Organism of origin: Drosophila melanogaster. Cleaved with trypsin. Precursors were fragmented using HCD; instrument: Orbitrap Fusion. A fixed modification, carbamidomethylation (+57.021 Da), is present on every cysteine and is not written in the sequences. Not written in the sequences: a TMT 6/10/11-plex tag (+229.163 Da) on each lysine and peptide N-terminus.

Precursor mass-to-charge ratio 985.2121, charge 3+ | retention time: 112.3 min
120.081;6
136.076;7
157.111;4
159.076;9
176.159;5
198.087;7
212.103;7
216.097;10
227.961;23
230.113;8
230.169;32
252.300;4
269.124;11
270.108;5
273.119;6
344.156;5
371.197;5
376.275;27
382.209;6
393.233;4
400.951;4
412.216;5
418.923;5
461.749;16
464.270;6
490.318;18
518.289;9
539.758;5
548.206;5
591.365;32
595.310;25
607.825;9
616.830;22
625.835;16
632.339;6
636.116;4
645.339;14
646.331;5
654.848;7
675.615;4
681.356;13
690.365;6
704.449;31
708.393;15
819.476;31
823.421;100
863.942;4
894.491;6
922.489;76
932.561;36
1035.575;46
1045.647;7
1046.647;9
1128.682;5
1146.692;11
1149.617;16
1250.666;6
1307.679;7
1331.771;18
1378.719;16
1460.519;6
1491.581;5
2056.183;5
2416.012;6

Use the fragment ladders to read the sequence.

Taking the precursor at m/z 985.2121 with its charge of 3+, we get a neutral mass of 2952.614 Da.

y series read C-terminus first; origin at water plus a proton (19.018):
y1 376.275: +357.257 = K(+229.16)
y2 490.318: +114.043 = N
y3 591.365: +101.047 = T
y4 704.449: +113.084 = L/I
y5 819.476: +115.027 = D
y6 932.561: +113.085 = L/I
y7 1045.647: +113.086 = L/I
y8 1146.692: +101.045 = T
y10 1331.771: +185.079 = a gap (could be A + N, or G + Q, in either order)
Last y -> MH+ (whole peptide): 1621.85 = a gap (residues unknown)

b ions in order from the N-terminus, measured from a proton (1.007):
b1 393.233: +392.226 = Y with the terminal +229.16
b2 464.270: +71.037 = A
b3 595.310: +131.040 = M
b4 708.393: +113.083 = L/I
b5 823.421: +115.028 = D
b6 922.489: +99.068 = V
b7 1035.575: +113.086 = L/I
b8 1149.617: +114.042 = N
b9 1250.666: +101.049 = T
b10 1307.679: +57.013 = G
b11 1378.719: +71.040 = A

Joining the ladders at b 1378.719 and y 1331.771: 244.14 = a gap (could be F + P, or L/I + M, in either order)

What the steps support is YAMLDVLNTGA[gap 244.14][gap 185.079]TLLDLTNK; they leave the rest open. Leu and Ile weigh the same, so both are written L.

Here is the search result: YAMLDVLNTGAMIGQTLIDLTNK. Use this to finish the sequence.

Gap 244.14 -> MI (244.125)
Gap 185.079 -> GQ (185.080)
The peptide's calculated mass is 2952.607 Da.

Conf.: 0.99
Peak labels: 823.42 (b5); 922.49 (b6); 1035.58 (b7); 932.56 (y6); 591.37 (y3); 230.17 (whole tag); 819.48 (y5); 704.45 (y4); 376.28 (y1); 595.31 (b3); 1331.77 (y10); 490.32 (y2); 1149.62 (b8); 1378.72 (b11); 708.39 (b4); 1146.69 (y8); 216.10 (NT internal); 1046.65 (y7 isotope); 159.08 (TG internal); 230.11 (QT internal); 212.10 (QT-H2O internal); 1045.65 (y7); 198.09 (NT-H2O internal); 136.08 (imm Y); 1307.68 (b10); 273.12 (NTG internal); 894.49 (y15-NH3 2+); 464.27 (b2); 1250.67 (b9); 1128.68 (y8-H2O); 344.16 (NTGA internal); 393.23 (b1)